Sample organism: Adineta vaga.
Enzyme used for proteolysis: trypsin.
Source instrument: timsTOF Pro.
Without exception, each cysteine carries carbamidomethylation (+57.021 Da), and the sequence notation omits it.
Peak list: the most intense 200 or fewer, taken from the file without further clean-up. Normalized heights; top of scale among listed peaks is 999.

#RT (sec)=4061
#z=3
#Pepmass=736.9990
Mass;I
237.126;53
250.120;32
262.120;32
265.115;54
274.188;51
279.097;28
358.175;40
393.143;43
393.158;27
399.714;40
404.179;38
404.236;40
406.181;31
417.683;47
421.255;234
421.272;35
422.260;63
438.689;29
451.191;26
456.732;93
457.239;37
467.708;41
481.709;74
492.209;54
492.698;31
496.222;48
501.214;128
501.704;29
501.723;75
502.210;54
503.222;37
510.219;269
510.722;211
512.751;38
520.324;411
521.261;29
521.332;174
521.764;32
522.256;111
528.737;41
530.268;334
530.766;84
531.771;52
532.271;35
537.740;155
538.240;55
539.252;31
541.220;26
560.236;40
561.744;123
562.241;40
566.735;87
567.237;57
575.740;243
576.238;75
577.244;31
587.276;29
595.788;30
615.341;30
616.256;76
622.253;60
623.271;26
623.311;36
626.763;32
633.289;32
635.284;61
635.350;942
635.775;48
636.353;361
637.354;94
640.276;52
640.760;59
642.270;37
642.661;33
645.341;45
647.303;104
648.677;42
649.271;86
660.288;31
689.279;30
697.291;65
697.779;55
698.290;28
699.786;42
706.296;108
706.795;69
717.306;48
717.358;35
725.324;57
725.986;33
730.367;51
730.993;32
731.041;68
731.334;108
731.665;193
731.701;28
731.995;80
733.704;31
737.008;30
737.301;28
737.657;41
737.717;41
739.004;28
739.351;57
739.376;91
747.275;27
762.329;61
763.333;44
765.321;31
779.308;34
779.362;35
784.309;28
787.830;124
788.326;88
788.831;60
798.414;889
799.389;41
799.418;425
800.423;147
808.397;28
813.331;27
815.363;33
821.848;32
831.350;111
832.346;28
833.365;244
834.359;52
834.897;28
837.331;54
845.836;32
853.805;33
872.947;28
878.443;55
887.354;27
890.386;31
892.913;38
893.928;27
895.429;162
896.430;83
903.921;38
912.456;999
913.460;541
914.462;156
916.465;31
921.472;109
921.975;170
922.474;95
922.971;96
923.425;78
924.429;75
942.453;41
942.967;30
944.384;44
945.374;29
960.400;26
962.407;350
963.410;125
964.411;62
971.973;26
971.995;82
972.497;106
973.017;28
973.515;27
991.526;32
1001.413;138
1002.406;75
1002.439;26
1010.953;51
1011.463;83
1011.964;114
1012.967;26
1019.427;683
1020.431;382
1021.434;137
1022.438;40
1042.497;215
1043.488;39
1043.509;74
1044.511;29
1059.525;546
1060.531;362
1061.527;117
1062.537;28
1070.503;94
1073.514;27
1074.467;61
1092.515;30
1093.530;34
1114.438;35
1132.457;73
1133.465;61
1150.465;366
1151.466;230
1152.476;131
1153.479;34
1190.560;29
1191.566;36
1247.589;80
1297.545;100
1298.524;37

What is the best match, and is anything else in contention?
1. STNTKDDAEGMFNYDVFVR - 99%

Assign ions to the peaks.
262.120 -> internal FN; 274.188 -> y2+; 279.097 -> internal YD; 393.143 -> internal NYD; 393.158 -> internal MFN; 399.714 -> y6++; 404.179 -> b4+; 404.236 -> y3-NH3+; 421.255 -> y3+; 422.260 -> y3+ 13C; 456.732 -> y7++; 457.239 -> y7++ 13C; 481.709 -> b9++; 492.209 -> internal NYDV; 501.214 -> b10-H2O++; 501.704 -> b10-NH3++; 510.219 -> b10++; 510.722 -> b10++ 13C; 520.324 -> y4+; 521.261 -> y8-H2O++; 521.332 -> y4+ 13C; 521.764 -> y8-H2O++ 13C; 530.268 -> y8++; 530.766 -> y8++ 13C; 566.735 -> b11-H2O++; 567.237 -> b11-H2O++ 13C; 575.740 -> b11++; 576.238 -> b11++ 13C; 587.276 -> y9-NH3++; 595.788 -> y9++; 635.350 -> y5+; 636.353 -> y5+ 13C; 637.354 -> y5+ 13C2; 640.276 -> b12-H2O++; 640.760 -> b12-NH3++; 647.303 -> b6+; 649.271 -> b12++; 697.291 -> b13-H2O++; 697.779 -> b13-NH3++; 706.296 -> b13++; 706.795 -> b13++ 13C; 730.993 -> prec-H2O+++; 731.334 -> prec-NH3+++; 731.665 -> prec-NH3+++ 13C; 731.995 -> prec-NH3+++ 13C2; 762.329 -> b7+; 763.333 -> b7+ 13C; 779.308 -> b14-NH3++; 787.830 -> b14++; 788.326 -> b14++ 13C; 788.831 -> b14++ 13C2; 798.414 -> y6+; 799.418 -> y6+ 13C; 800.423 -> y6+ 13C2; 815.363 -> b8-H2O+; 833.365 -> b8+; 895.429 -> y7-NH3+; 896.430 -> y7-NH3+ 13C; 912.456 -> y7+; 913.460 -> y7+ 13C; 914.462 -> y7+ 13C2; 944.384 -> b9-H2O+; 945.374 -> b9-NH3+; 962.407 -> b9+; 963.410 -> b9+ 13C; 964.411 -> b9+ 13C2; 1001.413 -> b10-H2O+; 1002.439 -> y17-NH3++; 1010.953 -> y17++; 1011.463 -> y17++ 13C; 1011.964 -> y17++ 13C2; 1019.427 -> b10+; 1020.431 -> b10+ 13C; 1021.434 -> b10+ 13C2; 1022.438 -> b10+ 13C3; 1042.497 -> y8-NH3+; 1043.509 -> y8-NH3+ 13C; 1044.511 -> y8-NH3+ 13C2; 1059.525 -> y8+; 1060.531 -> y8+ 13C; 1061.527 -> y8+ 13C2; 1062.537 -> y8+ 13C3; 1132.457 -> b11-H2O+; 1133.465 -> b11-H2O+ 13C; 1150.465 -> b11+; 1151.466 -> b11+ 13C; 1152.476 -> b11+ 13C2; 1153.479 -> b11+ 13C3; 1190.560 -> y9+; 1191.566 -> y9+ 13C; 1247.589 -> y10+; 1297.545 -> b12+

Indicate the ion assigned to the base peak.
Peak m/z 912.456 -> y7+: the last 7 residues (NYDVFVR), charge 1+.